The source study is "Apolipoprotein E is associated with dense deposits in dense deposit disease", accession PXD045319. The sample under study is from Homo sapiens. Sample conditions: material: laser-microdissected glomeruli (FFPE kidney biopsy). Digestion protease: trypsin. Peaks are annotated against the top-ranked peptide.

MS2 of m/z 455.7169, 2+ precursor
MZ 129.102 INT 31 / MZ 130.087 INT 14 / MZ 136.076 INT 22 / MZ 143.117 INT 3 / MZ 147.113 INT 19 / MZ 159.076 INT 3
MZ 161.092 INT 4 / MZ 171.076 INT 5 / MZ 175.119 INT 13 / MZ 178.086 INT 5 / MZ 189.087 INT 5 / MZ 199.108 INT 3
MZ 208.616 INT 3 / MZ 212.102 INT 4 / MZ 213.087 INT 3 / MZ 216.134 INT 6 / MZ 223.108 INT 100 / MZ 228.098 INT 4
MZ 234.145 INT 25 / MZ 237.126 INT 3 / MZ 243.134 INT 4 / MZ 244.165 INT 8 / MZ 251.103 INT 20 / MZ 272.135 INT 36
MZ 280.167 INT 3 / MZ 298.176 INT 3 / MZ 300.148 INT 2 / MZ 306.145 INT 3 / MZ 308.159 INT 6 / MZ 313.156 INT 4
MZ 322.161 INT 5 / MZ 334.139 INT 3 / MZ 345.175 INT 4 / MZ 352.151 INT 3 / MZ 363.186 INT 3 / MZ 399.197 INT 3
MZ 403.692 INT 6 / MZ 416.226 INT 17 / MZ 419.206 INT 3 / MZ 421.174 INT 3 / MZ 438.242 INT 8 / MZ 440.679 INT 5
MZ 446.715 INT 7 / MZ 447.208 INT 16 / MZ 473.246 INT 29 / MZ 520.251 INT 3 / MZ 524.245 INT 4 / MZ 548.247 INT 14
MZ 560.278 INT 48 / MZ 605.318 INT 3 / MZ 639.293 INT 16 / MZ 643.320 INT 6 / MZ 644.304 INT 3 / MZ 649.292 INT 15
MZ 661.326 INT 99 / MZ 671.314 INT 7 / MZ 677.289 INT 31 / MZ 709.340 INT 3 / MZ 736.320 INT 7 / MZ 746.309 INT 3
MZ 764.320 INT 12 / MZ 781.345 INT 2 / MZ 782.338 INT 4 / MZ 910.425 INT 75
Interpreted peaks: 147.113 y1+ +K | 234.145 y2+ +S | 363.186 y3+ +E | 639.293 y5+ +FE | 272.135 b2+ +RD | 419.206 b3+ +F | 548.247 b4+ +E | 677.289 b5+ +E | 764.320 b6+ +S | 129.102 y1-H2O+ | 130.087 y1-NH3+ | 216.134 y2-H2O+ | 345.175 y3-H2O+ | 736.320 y6-H2O+ | 746.309 b6-H2O+ | 520.251 a4+ | 649.292 a5+ | 446.715 prec-H2O++ | 447.208 prec-NH3++ | 910.425 prec+
Match: RDFEESK
Probability correct: 99%
Molecular formula: C38H59N11O15 | Calculated monoisotopic mass: 909.4192 Da | Cleavages seen: 5 of 6 | Protein match: Isoform 2 of Nebulette (NEBL, O76041-2) | Organism: Homo sapiens | Observed mass: 909.419 Da